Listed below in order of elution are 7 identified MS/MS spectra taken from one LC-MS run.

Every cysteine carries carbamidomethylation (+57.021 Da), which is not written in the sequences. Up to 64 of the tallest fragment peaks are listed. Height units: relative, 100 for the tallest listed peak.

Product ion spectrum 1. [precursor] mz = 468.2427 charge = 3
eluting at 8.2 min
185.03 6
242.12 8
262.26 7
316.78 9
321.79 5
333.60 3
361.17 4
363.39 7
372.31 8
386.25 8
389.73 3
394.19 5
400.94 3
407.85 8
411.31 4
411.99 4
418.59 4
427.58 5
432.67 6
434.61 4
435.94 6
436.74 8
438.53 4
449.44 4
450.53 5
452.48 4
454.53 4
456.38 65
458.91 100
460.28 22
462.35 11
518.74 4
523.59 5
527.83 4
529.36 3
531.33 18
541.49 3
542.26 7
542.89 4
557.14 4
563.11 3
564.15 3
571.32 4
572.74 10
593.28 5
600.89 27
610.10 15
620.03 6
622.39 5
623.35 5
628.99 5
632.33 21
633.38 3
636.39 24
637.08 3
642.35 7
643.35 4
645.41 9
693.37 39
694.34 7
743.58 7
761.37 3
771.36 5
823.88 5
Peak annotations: {"y4": 460.28, "y5": 531.33, "y6": 632.33, "y6++": 316.78, "y7": 761.37, "y11++": 610.10, "y12++": 645.41, "b2": 185.03, "b5": 571.32, "b6": 642.35, "b7": 771.36, "b7++": 386.25, "y7-H2O++": 372.31, "y11-H2O++": 600.89, "y12-H2O++": 636.39, "parent-H2O+++": 462.35, "y6 M+1": 633.38}
Call: LAKEEAETANQAK
Reliability: 0.99
Theoretical neutral mass: 1401.7100 Da | Mass error: -2.6 ppm | Backbone bonds with an ion: 7 of 12 | Precursor neutral mass: 1401.706 Da

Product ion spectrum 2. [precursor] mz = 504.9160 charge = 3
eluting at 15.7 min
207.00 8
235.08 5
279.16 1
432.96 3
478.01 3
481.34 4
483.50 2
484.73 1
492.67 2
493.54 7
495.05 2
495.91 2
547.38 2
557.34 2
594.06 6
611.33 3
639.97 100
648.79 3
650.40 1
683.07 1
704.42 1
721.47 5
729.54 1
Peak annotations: {"y7++": 432.96, "y10++": 611.33, "y11++": 639.97, "y12++": 721.47, "b2": 235.08, "a2": 207.00}
Call: AYGQNDPVKEYTK
Reliability: 0.90
Theoretical neutral mass: 1511.7256 Da | Mass error: +0.4 ppm | Backbone bonds with an ion: 4 of 12 | Precursor neutral mass: 1511.726 Da

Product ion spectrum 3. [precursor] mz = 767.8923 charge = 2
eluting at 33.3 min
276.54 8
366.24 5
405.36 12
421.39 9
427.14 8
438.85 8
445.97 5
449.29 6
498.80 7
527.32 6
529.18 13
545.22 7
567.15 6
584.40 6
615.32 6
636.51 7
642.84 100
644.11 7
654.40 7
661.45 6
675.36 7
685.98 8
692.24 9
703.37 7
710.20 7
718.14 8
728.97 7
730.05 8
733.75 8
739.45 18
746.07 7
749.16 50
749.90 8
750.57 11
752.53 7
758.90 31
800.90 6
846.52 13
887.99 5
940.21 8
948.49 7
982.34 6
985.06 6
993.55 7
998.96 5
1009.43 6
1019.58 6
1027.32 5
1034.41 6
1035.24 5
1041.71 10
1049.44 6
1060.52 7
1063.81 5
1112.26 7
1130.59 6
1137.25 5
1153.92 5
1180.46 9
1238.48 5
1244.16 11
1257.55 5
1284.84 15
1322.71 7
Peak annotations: {"y3": 405.36, "y7": 846.52, "y11": 1284.84, "y11++": 642.84, "b10": 1130.59, "y9-H2O++": 529.18, "a6": 661.45, "parent-H2O++": 758.90}
Call: SYPLEVQEALETR
Reliability: 0.90
Theoretical neutral mass: 1533.7675 Da | Mass error: +1.7 ppm | Backbone bonds with an ion: 3 of 12 | Precursor neutral mass: 1533.770 Da

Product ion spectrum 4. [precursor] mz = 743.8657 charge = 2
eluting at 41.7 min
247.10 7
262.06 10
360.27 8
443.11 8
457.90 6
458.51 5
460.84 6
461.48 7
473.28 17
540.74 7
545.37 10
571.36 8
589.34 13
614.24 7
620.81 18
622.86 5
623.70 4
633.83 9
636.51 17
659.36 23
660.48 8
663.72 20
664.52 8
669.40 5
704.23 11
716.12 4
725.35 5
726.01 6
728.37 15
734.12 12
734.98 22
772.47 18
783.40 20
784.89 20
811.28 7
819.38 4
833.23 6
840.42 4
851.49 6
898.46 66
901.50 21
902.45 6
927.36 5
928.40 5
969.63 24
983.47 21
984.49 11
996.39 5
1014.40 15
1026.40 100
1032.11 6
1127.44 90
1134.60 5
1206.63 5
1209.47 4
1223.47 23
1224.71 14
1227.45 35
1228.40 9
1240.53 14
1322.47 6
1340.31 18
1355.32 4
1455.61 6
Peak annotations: {"y4": 473.28, "y5": 636.51, "y6": 783.40, "y7": 898.46, "y8": 969.63, "y9": 1026.40, "y10": 1127.44, "y11": 1240.53, "y11++": 620.81, "b2": 247.10, "b3": 360.27, "b6": 589.34, "b7": 704.23, "b8": 851.49, "b9": 1014.40, "b11": 1227.45, "y11-NH3": 1223.47, "b4-H2O": 443.11, "b6-H2O": 571.36, "b8-H2O": 833.23, "b9-H2O": 996.39, "b11-H2O": 1209.47, "b12-H2O": 1322.47, "parent-H2O++": 734.98, "b11 M+1": 1228.40}
Call: MDITGADFYNVLK
Reliability: 0.99
Theoretical neutral mass: 1485.7174 Da | Mass error: -0.3 ppm | Backbone bonds with an ion: 9 of 12 | Precursor neutral mass: 1485.717 Da

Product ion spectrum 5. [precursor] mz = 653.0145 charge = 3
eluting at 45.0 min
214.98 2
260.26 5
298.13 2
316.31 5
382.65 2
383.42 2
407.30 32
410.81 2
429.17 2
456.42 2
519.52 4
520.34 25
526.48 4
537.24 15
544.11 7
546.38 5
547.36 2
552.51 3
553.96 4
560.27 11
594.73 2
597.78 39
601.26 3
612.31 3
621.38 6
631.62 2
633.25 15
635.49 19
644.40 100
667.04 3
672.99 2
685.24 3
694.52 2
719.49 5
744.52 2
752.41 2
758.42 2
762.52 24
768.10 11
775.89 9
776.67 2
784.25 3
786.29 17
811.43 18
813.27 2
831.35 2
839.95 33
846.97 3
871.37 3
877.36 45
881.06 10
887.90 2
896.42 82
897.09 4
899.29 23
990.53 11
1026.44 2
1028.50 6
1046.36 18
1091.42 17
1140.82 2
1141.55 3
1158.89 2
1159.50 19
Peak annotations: {"y4": 407.30, "y5": 520.34, "y17++": 881.06, "b14++": 719.49, "b15++": 775.89, "b16++": 811.43, "b17++": 839.95, "b18++": 896.42}
Call: VPAAEKIDVDENGVIAGLF
Reliability: 0.90
Theoretical neutral mass: 1956.0204 Da | Mass error: +0.6 ppm | Backbone bonds with an ion: 6 of 18 | Precursor neutral mass: 1956.022 Da

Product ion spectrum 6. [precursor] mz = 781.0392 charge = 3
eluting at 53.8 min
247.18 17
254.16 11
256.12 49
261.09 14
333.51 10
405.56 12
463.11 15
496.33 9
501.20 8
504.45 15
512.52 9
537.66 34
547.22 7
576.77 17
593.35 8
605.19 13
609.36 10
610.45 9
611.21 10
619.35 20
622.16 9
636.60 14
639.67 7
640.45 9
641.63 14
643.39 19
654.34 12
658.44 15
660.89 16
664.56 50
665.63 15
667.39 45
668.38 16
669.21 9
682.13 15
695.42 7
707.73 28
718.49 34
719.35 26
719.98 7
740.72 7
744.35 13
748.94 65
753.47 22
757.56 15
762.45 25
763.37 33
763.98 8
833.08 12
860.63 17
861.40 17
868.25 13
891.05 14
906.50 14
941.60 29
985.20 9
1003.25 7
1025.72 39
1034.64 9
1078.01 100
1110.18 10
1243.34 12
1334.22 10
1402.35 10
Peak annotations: {"y3": 333.51, "y5": 576.77, "y6": 707.73, "y16++": 868.25, "y17++": 941.60, "y18++": 985.20, "y20++": 1078.01, "b11": 1034.64}
Call: SVDASFAAVADEWIATMKDGEK
Reliability: 0.90
Theoretical neutral mass: 2340.0944 Da | Mass error: +0.6 ppm | Backbone bonds with an ion: 8 of 21 | Precursor neutral mass: 2340.096 Da

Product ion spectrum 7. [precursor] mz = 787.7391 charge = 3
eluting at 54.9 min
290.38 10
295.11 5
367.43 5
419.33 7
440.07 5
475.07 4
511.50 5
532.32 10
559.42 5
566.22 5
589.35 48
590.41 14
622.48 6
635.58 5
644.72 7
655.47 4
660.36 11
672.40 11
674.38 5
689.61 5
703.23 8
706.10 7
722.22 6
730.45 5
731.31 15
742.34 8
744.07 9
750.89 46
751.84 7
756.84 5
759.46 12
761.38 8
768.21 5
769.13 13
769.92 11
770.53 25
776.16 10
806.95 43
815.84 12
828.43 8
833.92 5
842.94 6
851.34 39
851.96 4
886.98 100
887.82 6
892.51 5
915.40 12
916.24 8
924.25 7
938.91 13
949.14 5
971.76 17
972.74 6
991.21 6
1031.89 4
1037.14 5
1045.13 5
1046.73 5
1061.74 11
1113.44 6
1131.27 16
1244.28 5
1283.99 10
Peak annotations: {"y2": 290.38, "y3": 419.33, "y4": 532.32, "y5": 589.35, "y6": 660.36, "y7": 731.31, "y11++": 559.42, "b14++": 759.46, "b15++": 815.84, "b16++": 851.34, "b17++": 886.98, "b18++": 915.40, "y15-H2O++": 742.34, "b6-NH3": 730.45, "b15-H2O++": 806.95, "y5 M+1": 590.41}
Call: QQVYEVLDGVLGDTLAAGLEDR
Reliability: 0.90
Theoretical neutral mass: 2360.1860 Da | Mass error: +4.0 ppm | Backbone bonds with an ion: 8 of 21 | Precursor neutral mass: 2360.195 Da

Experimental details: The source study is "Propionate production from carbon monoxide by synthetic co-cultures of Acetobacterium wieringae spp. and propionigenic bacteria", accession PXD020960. Species in the dataset: Acetobacterium wieringae and Anaerotignum neopropionicum DSM 3847. For digestion, trypsin was used. The measurements used LTQ Orbitrap as the mass spectrometer and CID for fragmentation. Fragment masses are of low resolution, good to about 0.5 m/z.